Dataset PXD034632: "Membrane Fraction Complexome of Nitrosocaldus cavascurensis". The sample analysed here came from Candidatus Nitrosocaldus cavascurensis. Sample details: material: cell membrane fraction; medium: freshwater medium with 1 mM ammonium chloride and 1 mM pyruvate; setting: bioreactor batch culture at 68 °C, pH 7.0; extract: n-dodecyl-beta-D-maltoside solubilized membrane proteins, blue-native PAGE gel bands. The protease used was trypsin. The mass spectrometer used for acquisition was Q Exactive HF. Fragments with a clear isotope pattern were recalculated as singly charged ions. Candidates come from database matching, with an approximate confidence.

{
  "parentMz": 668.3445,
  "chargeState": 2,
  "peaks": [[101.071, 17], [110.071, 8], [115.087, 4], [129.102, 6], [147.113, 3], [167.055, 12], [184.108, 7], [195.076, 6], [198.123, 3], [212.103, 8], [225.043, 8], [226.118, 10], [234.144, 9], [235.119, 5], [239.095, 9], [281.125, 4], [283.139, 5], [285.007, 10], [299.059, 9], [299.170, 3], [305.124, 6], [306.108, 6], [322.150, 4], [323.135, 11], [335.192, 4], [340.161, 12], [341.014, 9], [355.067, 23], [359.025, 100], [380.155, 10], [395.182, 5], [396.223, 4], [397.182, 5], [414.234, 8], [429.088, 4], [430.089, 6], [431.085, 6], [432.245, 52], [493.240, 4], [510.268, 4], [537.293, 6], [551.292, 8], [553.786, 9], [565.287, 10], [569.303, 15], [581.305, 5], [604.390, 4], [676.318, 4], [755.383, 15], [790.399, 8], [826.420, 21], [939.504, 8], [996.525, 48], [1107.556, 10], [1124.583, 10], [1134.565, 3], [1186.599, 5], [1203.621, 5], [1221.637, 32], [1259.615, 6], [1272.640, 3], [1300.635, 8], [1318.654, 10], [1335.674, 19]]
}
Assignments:
mz,ion
147.113,y1
234.144,y2
335.192,y3
432.245,y4
569.303,y5
755.383,y6
826.420,y7
939.504,y8
996.525,y9
1124.583,y10
1221.637,y11
212.103,b2
340.161,b3
397.182,b4
510.268,b5
581.305,b6
129.102,y1-H2O
414.234,y4-H2O
551.292,y5-H2O
1107.556,y10-NH3
553.786,y10-H2O²⁺
1203.621,y11-H2O
195.076,b2-NH3
322.150,b3-H2O
323.135,b3-NH3
380.155,b4-NH3
493.240,b5-NH3
184.108,a2
1335.674,precursor
198.123,PQ-CO internal
226.118,PQ internal
235.119,HP internal
283.139,PQG internal
299.170,QGL internal
395.182,AWH internal
396.223,PQGL internal
101.071,imm Q
110.071,imm H
Possible sequences:
  NPQGLAWHPTSK - near certain
Chemical formula: C60H90N18O17; Share of listed intensity explained: 60%; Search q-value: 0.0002; Neutral mass: 1334.674 Da; Order taken from the database: none